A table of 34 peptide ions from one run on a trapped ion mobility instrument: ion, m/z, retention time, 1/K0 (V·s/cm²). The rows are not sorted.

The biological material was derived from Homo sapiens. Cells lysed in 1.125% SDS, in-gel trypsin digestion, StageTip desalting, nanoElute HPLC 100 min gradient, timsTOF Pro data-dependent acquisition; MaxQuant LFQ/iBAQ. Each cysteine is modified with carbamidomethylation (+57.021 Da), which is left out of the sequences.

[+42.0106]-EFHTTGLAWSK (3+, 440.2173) RT 53.6 min; 1/K0 = 0.756
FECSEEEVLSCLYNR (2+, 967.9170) RT 71.6 min; 1/K0 = 1.130
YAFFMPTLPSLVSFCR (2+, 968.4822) RT 92.8 min; 1/K0 = 1.156
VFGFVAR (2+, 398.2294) RT 42.1 min; 1/K0 = 0.760
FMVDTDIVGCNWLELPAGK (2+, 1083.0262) RT 88.4 min; 1/K0 = 1.198
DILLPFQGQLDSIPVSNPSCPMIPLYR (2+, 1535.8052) RT 93.3 min; 1/K0 = 1.496
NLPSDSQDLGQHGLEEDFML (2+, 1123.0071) RT 80.8 min; 1/K0 = 1.223
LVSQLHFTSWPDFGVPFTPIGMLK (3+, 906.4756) RT 91.5 min; 1/K0 = 0.991
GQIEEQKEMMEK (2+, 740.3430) RT 13.1 min; 1/K0 = 0.991
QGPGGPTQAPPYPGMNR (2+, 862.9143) RT 33.2 min; 1/K0 = 1.049
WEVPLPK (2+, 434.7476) RT 57.3 min; 1/K0 = 0.778
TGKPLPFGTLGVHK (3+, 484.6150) RT 34.3 min; 1/K0 = 0.821
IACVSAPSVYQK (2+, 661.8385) RT 33.1 min; 1/K0 = 0.943
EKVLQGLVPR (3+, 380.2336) RT 50.7 min; 1/K0 = 0.770
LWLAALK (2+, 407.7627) RT 62.9 min; 1/K0 = 0.766
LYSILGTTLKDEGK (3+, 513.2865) RT 53.7 min; 1/K0 = 0.840
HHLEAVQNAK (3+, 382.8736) RT 2.8 min; 1/K0 = 0.779
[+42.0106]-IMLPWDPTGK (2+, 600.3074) RT 88.3 min; 1/K0 = 0.882
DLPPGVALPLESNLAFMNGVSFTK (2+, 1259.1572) RT 92.6 min; 1/K0 = 1.319
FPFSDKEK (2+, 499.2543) RT 17.8 min; 1/K0 = 0.840
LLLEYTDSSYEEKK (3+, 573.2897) RT 42.3 min; 1/K0 = 0.846
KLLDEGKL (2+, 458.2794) RT 23.0 min; 1/K0 = 0.814
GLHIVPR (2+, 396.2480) RT 13.8 min; 1/K0 = 0.754
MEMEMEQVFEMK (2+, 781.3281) RT 75.3 min; 1/K0 = 1.038
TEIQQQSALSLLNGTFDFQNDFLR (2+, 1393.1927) RT 92.4 min; 1/K0 = 1.368
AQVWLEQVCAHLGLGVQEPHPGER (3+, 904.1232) RT 75.7 min; 1/K0 = 1.084
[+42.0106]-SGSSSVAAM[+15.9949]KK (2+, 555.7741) RT 5.6 min; 1/K0 = 0.906
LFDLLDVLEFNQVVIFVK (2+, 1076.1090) RT 95.3 min; 1/K0 = 1.276
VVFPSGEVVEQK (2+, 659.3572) RT 43.3 min; 1/K0 = 0.982
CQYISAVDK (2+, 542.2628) RT 20.0 min; 1/K0 = 0.871
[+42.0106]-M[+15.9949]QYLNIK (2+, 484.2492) RT 8.4 min; 1/K0 = 0.800
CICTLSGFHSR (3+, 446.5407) RT 25.4 min; 1/K0 = 0.770
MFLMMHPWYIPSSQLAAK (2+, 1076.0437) RT 82.9 min; 1/K0 = 1.253
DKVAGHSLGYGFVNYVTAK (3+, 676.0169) RT 57.2 min; 1/K0 = 0.856